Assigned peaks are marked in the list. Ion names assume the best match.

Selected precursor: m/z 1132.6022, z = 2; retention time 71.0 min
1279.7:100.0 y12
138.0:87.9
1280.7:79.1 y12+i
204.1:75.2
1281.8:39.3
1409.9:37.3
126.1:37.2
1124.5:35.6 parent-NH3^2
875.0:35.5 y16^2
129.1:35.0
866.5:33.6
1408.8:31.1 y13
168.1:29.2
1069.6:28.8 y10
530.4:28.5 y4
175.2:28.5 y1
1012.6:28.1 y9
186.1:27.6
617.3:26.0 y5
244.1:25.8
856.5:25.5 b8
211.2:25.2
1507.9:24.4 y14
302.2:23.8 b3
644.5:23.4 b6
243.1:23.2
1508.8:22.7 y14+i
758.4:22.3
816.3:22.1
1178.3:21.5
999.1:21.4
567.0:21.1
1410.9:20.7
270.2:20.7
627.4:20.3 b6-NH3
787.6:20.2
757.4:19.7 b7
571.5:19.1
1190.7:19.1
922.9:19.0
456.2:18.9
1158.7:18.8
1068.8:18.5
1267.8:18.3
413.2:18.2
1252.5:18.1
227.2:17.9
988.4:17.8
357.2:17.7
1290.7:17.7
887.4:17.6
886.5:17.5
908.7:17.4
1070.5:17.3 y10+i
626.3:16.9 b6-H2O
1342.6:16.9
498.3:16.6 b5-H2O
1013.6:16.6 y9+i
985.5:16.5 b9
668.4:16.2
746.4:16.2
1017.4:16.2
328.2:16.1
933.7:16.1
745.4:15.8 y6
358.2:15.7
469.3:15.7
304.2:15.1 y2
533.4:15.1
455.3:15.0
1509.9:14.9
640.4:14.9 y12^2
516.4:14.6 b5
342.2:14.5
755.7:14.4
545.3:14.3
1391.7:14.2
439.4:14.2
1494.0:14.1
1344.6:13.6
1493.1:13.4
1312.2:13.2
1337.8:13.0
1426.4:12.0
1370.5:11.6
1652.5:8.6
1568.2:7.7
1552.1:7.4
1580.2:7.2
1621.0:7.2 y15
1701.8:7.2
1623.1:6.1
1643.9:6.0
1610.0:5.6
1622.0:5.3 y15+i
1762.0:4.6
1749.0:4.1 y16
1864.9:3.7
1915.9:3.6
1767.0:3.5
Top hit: MGLVDQLVEPLGPGIKSPEER, 99%
Mods: none
Formula: C99H166N26O32S
Monoisotopic mass: 2263.1882 Da
Precursor mass error: +0.7 ppm
Backbone bonds with an ion: 13 of 20
Organism: Mus musculus
Observed mass: 2263.190 Da

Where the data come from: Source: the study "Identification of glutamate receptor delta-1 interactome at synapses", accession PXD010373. Sample organism: Mus musculus. Sample details: strain: Swiss; material: brain synaptic membrane fraction; time: postnatal day 15; extract: immunoprecipitation, on-bead tryptic digest. Proteins were subjected to digestion with trypsin. Instrument: Orbitrap Fusion Lumos, HCD. Expect fragment mass errors of up to 0.5 m/z.